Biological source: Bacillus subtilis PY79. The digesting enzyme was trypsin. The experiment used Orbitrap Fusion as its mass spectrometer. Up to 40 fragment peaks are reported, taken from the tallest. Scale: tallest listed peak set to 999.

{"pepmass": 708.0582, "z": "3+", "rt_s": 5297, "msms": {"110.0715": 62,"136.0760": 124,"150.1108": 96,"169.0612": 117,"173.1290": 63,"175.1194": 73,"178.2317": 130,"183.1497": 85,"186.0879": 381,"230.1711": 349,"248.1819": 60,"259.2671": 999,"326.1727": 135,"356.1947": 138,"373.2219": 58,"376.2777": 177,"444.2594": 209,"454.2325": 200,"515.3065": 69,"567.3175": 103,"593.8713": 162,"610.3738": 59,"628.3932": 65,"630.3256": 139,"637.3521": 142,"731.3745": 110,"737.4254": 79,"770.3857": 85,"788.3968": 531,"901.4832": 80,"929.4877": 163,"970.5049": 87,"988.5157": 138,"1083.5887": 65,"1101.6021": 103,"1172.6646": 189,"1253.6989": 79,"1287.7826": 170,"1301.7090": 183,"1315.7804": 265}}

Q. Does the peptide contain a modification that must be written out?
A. No, there is none to report.

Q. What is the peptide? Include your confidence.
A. ANVPLDQIAVLSIGTGEAPTR 99%

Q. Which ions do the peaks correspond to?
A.
b2-17 169.0612
y1 175.1194
b2 186.0879
internal PLD 326.1727
y3-17 356.1947
y3 373.2219
y4 444.2594
internal PLDQ 454.2325
internal PLDQI 567.3175
y6 630.3256
y7 731.3745
y8-18 770.3857
y8 788.3968
y9 901.4832
y10-18 970.5049
y10 988.5157
y11-18 1083.5887
y11 1101.6021
y13-18 1253.6989

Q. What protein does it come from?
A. Putative sporulation hydrolase CotR (cotR, O06996), residues 189 to 209.

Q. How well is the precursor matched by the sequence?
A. Calc. m/z 708.0549, error +4.6 ppm.